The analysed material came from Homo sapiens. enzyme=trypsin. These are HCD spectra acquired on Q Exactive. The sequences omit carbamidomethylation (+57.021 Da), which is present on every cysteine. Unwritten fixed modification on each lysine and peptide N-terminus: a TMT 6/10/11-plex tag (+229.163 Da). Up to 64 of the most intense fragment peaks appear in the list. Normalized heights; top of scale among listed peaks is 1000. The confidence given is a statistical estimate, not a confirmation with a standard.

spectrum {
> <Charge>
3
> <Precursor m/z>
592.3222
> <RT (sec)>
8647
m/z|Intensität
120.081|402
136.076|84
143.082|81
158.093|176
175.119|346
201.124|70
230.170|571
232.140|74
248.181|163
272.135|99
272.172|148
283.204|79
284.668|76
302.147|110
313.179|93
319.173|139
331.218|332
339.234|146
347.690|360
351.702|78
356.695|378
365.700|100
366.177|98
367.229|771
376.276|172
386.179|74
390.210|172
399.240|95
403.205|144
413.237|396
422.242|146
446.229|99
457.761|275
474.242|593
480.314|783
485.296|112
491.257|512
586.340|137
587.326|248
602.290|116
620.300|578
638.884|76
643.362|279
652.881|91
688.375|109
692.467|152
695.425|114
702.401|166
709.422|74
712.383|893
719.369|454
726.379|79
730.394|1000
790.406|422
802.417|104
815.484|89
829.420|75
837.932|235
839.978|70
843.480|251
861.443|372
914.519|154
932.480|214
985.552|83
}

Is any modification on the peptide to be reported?
No, none.

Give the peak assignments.
143.082 int(AA), 158.093 y1-NH3, 175.119 y1, 201.124 int(SL), 230.170 cleaved tag, 232.140 y2, 302.147 y3-NH3, 319.173 y3, 331.218 b1, 390.210 y4, 485.296 b3, 491.257 y5, 586.340 b4, 602.290 y6-H2O, 620.300 y6, 643.362 b5, 702.401 a6, 712.383 b6-H2O, 719.369 y7, 730.394 b6, 790.406 y8, 815.484 a7, 843.480 b7, 861.443 y9, 914.519 b8, 932.480 y10, 985.552 b9

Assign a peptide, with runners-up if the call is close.
TPGTGSLAAAVETASGR
Est. probability: 0.99
Not ruled out: none in contention
Further peaks fit a co-eluting peptide: HLLVPERETLFNTLANNR [z=4] - 403.205 y3, 474.242 y4, 480.314 b2, 587.326 y5, 688.375 y6, 692.467 b4, 802.417 y7